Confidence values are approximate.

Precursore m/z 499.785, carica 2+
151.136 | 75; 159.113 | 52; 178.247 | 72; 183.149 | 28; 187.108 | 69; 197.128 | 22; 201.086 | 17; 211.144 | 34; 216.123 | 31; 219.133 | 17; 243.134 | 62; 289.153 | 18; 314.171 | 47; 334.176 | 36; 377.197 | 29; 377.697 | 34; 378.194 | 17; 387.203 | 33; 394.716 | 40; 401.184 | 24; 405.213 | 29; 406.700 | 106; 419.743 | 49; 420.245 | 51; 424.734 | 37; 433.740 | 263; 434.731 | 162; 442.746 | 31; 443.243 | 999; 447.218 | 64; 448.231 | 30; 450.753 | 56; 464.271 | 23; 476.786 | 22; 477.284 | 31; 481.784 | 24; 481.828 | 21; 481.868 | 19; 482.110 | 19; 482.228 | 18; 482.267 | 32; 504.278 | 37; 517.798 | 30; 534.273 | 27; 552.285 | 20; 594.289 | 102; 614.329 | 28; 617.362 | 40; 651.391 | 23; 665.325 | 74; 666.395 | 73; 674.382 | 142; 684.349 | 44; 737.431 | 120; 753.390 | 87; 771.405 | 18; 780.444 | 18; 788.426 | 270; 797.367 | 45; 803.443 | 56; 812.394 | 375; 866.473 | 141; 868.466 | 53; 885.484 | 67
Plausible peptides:
  LPNGLRESI (98%)
Mods: none
Calculated monoisotopic mass: 997.5556 Da
Matched intensity: 40%
Backbone bonds with an ion: 7 of 8
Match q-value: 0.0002
Taxon: Homo sapiens
Order not fixed by the main ion series: S8-I9
Fragment ions: 183.15 is a2, 211.14 is b2, 219.13 is y2, 394.72 is y7++, 434.73 is y8-NH3++, 443.24 is y8++, 477.28 is b5-H2O, 504.28 is y4, 617.36 is y5, 651.39 is b6, 674.38 is y6, 771.41 is y7-NH3, 788.43 is y7, 885.48 is y8

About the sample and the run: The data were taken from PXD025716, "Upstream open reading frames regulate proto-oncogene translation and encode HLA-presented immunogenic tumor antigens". Source species: Homo sapiens. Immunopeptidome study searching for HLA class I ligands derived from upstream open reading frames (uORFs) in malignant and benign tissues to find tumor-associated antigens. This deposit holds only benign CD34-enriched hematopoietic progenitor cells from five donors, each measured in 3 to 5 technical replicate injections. The sample: material: CD34-enriched hematopoietic progenitor cells from mobilized blood; clinical group: benign (no hematological malignancy); extract: HLA class I peptides (W6/32 immunoaffinity); method: nano-LC-MS/MS, Orbitrap Fusion Lumos, CID, positive. The peptides went into the measurement without being digested by a protease. Which fragmentation method? CID.